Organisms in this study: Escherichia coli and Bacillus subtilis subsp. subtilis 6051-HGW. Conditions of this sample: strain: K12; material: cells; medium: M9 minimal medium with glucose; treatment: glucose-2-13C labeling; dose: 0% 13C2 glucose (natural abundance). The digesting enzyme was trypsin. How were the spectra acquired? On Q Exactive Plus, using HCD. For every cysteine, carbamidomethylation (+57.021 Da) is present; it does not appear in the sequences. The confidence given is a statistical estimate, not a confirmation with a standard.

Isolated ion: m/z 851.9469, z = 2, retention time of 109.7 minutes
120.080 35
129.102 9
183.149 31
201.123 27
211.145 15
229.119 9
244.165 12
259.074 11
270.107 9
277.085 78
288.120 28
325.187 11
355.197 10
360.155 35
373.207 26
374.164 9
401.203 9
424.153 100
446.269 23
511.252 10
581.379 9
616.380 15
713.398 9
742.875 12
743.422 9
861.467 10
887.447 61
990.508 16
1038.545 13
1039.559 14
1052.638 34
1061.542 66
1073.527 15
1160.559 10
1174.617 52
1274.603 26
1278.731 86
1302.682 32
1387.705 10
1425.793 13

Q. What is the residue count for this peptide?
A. A total of 16 residues.

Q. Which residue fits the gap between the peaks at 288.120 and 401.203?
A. Here the gap is 113.083, a match for leucine or isoleucine (L/I) with its residue mass of 113.084.

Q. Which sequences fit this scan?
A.
* ATDIQLAENMGITGLR, probability 99%

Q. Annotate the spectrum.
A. 270.11 [b3-H2O], 288.12 [b3], 373.21 [a4], 401.20 [b4], 446.27 [y4], 511.25 [b5-H2O], 616.38 [y6], 861.47 [y8], 990.51 [y9], 1061.54 [y10], 1174.62 [y11], 1302.68 [y12]

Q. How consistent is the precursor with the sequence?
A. By calculation the m/z is 851.9433, which means an error of +4.3 ppm.

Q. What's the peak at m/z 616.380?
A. The ion at m/z 616.380 is y6, corresponding to the last 6 residues (GITGLR), charge 1+.

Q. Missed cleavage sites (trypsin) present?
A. None were missed.

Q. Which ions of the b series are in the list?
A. b3 and b4.